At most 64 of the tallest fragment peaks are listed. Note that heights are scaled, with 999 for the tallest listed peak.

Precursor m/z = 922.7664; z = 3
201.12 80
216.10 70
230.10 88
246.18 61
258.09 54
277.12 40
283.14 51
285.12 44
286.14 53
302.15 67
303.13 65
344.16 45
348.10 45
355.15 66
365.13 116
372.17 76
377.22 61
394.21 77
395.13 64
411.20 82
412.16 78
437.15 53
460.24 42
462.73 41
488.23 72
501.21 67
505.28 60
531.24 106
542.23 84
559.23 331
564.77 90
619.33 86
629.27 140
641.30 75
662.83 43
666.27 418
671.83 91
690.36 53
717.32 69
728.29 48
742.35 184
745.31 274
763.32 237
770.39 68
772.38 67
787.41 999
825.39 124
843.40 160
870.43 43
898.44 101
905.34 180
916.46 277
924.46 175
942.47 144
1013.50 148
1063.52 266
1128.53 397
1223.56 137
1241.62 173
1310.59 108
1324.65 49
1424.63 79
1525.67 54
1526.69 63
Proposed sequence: AYHEQLTVADITNSC(cam)FEPANQMVK (confidence 99%)
Chemical formula: C119H184N32O40S2 | Precursor neutral mass: 2765.277 Da
Labelled peaks: {"201.12": "internal-TV", "216.10": "internal-TN", "246.18": "y2", "277.12": "internal-FE", "283.14": "internal-PAN", "285.12": "internal-TNS-H2O", "286.14": "internal-VAD", "303.13": "internal-TNS", "372.17": "b3", "377.22": "y3", "394.21": "y7^2", "411.20": "internal-PANQ", "437.15": "internal-C(cam)FE", "462.73": "b8-H2O^2", "501.21": "b4", "505.28": "y4", "564.77": "b10^2", "619.33": "y5", "629.27": "b5", "641.30": "internal-PANQMV", "662.83": "b12-H2O^2", "671.83": "b12^2", "690.36": "y6", "742.35": "b6", "770.39": "y7-NH3", "772.38": "b14^2", "787.41": "y7", "825.39": "b7-H2O", "843.40": "b7", "898.44": "y8-H2O", "916.46": "y8", "924.46": "b8-H2O", "942.47": "b8", "1013.50": "b9", "1063.52": "y9", "1128.53": "b10", "1223.56": "y10", "1241.62": "b11", "1310.59": "y11", "1324.65": "b12-H2O", "1424.63": "y12", "1525.67": "y13", "1526.69": "y13 13C"}

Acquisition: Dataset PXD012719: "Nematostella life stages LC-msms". The sample comes from Nematostella vectensis. Digested with trypsin. Instrument and fragmentation method: Q Exactive, HCD.